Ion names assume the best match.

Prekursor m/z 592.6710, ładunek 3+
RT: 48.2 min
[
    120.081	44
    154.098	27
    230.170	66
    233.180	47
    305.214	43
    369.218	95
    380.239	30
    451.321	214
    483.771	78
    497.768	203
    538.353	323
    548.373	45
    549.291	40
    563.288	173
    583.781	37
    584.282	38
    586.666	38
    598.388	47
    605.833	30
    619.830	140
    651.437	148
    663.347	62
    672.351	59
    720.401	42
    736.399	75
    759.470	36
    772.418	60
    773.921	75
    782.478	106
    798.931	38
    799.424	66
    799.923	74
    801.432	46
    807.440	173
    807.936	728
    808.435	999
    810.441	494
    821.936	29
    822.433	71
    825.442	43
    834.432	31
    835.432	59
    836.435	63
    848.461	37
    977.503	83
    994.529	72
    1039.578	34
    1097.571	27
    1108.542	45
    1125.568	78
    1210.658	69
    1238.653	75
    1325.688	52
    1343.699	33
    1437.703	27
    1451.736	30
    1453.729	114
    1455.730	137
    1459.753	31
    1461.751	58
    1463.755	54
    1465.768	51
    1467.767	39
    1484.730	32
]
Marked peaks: 451.32 [y_1], 538.35 [y_2], 651.44 [y_3], 782.48 [y_4], 1039.58 [y_6], 369.22 [b_3(2+)], 994.53 [b_5], 497.77 [b_5(2+)], 1125.57 [b_6], 563.29 [b_6(2+)], 1238.65 [b_7], 619.83 [b_7(2+)], 1325.69 [b_8], 663.35 [b_8(2+)], 720.40 [b_3-NH3], 848.46 [b_4-NH3], 977.50 [b_5-NH3], 1108.54 [b_6-NH3], 1097.57 [a_6], 1210.66 [a_7], 586.67 [precursor-H2O(3+)], 120.08 [immonium F], 305.21 [tag ion]
Possible peptides: {"(+304.21)-RFEQEMLSK(+304.21)": "near certain"}
Mods: a TMTpro tag on the N-terminus and a TMTpro tag on K9
Intensity explained: 34%
Taxon: Mus musculus

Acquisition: Organism(s): Mus musculus. For digestion, trypsin was used. MS2 fragmentation method: HCD.